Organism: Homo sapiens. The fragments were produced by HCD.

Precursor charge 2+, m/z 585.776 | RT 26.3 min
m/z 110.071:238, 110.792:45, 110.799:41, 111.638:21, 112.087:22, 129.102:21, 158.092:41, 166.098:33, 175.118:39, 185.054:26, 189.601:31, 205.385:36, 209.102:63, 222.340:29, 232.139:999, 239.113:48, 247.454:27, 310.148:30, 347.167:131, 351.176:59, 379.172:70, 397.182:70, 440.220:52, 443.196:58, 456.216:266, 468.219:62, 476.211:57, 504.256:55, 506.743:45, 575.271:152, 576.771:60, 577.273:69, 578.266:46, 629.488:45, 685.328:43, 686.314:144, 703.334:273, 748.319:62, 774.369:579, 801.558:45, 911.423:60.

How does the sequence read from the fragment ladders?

The precursor ion at m/z 585.776 carries charge 2+, so its neutral mass is 1169.537 Da.

y series, reading in from the C-terminus, initial value water plus a proton (19.018):
y1 175.118: +156.100 = R
y2 232.139: +57.021 = G
y3 347.167: +115.028 = D
y4 476.211: +129.044 = E
y5 575.271: +99.060 = V
y6 703.334: +128.063 = Q
y7 774.369: +71.035 = A
y8 911.423: +137.054 = H
What remains between the final y ion and the whole peptide (MH+)? 259.12 = perhaps K + M (order unknown)

b ions read from the N-terminal end; the starting point is a proton (1.007):
b 397.182: +396.175 = a gap that this step does not resolve
b 468.219: +71.037 = A

The steps fix (259.12 Da)HAQVEDGR, where a mass stands for residues that they leave open.

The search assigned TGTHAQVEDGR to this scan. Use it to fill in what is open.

TGT accounts for the 259.12 gap (calc. 259.117).
Total: 1169.543 Da calculated, 1169.537 Da from the precursor.

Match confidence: very strong, 99%
Interpreted peaks: 110.071 (immonium H), 112.087 (immonium R-17), 158.092 (y1-17), 175.118 (y1), 209.102 (HA internal), 232.139 (y2), 239.113 (TH internal), 310.148 (THA internal), 347.167 (y3), 379.172 (b4-18), 397.182 (b4), 440.220 (a5), 456.216 (y8(2+)), 468.219 (b5), 476.211 (y4), 506.743 (y9(2+)), 575.271 (y5), 576.771 (parent-18(2+)), 577.273 (parent-17(2+)), 578.266 (b6-18), 685.328 (y6-18), 686.314 (y6-17), 703.334 (y6), 774.369 (y7), 911.423 (y8)